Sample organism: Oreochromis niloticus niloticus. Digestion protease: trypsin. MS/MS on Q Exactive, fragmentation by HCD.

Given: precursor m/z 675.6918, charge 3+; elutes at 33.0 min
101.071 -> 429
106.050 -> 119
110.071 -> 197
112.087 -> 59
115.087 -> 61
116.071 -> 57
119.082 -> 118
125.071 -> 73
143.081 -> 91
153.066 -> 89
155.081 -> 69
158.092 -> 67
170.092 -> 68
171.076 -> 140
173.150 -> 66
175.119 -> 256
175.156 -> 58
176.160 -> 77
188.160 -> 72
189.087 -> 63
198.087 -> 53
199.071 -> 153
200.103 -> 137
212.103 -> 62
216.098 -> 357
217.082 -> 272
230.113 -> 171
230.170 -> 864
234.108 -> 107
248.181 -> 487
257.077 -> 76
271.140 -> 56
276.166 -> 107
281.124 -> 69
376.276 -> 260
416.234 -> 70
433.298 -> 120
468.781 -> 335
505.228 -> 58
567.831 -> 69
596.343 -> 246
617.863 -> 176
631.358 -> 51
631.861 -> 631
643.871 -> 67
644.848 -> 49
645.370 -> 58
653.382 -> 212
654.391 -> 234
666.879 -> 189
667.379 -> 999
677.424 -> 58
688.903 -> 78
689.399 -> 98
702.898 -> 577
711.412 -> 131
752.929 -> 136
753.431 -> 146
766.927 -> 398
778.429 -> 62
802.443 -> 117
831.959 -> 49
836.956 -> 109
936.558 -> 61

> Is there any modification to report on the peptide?
The answer is yes: a TMT 6/10/11-plex tag on the N-terminus and a TMT 6/10/11-plex tag on K4.

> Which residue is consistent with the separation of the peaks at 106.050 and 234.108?
Delta = 128.058; match: glutamine (Q) (residue mass 128.059).

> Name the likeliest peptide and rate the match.
[TMT6plex]-GEYK[TMT6plex]PTGAAAQASTQS [0.99]

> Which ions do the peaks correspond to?
b_9++ at 667.379, cleaved tag at 230.170, b_8++ at 631.861, b_10++ at 702.898, immonium Q at 101.071, b_11++ at 766.927, y_2-H2O at 216.098, b_4++ at 468.781, y_2-NH3 at 217.082, b_7++ at 596.343, int TQ at 230.113, int ST-H2O at 171.076, int AQ at 200.103, y_1 at 106.050, b_12++ at 802.443, b_13-H2O++ at 836.956, y_2 at 234.108, int AA at 143.081, b_2 at 416.234, b_6++ at 567.831, int ST at 189.087, int TQ-H2O at 212.103, b_4 at 936.558, int AA-CO at 115.087, int AAQ at 271.140